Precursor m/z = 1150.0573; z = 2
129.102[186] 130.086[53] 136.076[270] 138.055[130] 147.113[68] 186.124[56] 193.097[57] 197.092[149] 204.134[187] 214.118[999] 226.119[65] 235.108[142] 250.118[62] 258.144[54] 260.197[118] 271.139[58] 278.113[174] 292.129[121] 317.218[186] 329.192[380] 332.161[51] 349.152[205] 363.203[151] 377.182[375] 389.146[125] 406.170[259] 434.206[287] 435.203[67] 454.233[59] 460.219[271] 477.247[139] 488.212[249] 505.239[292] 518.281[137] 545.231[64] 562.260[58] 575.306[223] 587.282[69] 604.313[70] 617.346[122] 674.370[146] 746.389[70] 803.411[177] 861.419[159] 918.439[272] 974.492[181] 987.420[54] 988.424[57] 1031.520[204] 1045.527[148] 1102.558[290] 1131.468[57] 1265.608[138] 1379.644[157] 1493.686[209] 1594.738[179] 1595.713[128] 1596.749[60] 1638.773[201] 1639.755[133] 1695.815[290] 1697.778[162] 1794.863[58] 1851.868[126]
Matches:
1) VNYAGVTTNNYALDE(+57.02)VEELK | 20%
2) VNYAGVTTNNYALD(+57.02)EVEELK | 20%
3) VNYAGVTTNNYALDEVE(+57.02)ELK | 15%
4) VNYAGVTTNNYALDEVEE(+57.02)LK | 15%
Observed mass: 2298.100 Da
Assignments under the best match:
* 129.102 = y1-H2O
* 130.086 = y1-NH3
* 136.076 = immonium Y
* 147.113 = y1
* 186.124 = a2
* 197.092 = b2-NH3
* 214.118 = b2
* 235.108 = internal-YA
* 250.118 = internal-NY-CO
* 258.144 = internal-GVT
* 260.197 = y2
* 278.113 = internal-NY
* 292.129 = internal-YAG
* 349.152 = internal-NYA
* 377.182 = b3
* 406.170 = internal-NYAG
* 477.247 = a5
* 488.212 = b5-NH3
* 505.239 = b5
* 518.281 = y4
* 587.282 = b6-NH3
* 604.313 = b6
* 617.346 = y5
* 803.411 = y6
* 918.439 = y7
* 1031.520 = y8
* 1102.558 = y9
* 1265.608 = y10
* 1379.644 = y11
* 1493.686 = y12
* 1594.738 = y13
* 1695.815 = y14
* 1794.863 = y15
* 1851.868 = y16

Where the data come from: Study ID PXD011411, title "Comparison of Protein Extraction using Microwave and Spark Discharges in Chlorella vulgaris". Taxonomy: Chlorella vulgaris. The protease used was trypsin. The instrument was Q Exactive, and the fragmentation method was HCD.